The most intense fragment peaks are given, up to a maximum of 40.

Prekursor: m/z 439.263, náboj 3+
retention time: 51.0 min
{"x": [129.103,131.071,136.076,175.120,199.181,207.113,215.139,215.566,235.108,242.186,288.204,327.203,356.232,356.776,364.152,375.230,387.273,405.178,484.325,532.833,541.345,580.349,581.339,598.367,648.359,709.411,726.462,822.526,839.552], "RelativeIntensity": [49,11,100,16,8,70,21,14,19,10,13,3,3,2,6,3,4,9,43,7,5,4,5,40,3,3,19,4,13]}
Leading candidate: AYEILKNPVLR
Match confidence: 0.99
Modifications: none
Formula: C61H102N16O16
Explained intensity: 74%
Bonds covered: 9 of 10
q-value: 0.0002
Source protein: DnaJ protein, putative (PF3D7_1473200, Q8IKA6)
Neutral mass: 1314.767 Da
Residues whose order the peaks leave open: A1-Y2
Fragment annotation: {"y1": 175.120, "y2": 288.204, "y3": 387.273, "y4": 484.325, "y5": 598.367, "y6": 726.462, "y7": 839.552, "y9²⁺": 541.345, "b2": 235.108, "b3": 364.152, "y5-NH3": 581.339, "y7-NH3": 822.526, "y9-NH3²⁺": 532.833, "a2": 207.113, "int. LK": 242.186, "int. LKN": 356.232, "imm. Y": 136.076}

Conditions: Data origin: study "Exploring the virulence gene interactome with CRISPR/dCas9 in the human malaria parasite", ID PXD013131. Sample organism: Plasmodium falciparum 3D7. Experimental condition: strain: 3D7. The digestion used trypsin. Peptides were fragmented with HCD and the spectra were recorded on Q Exactive HF-X.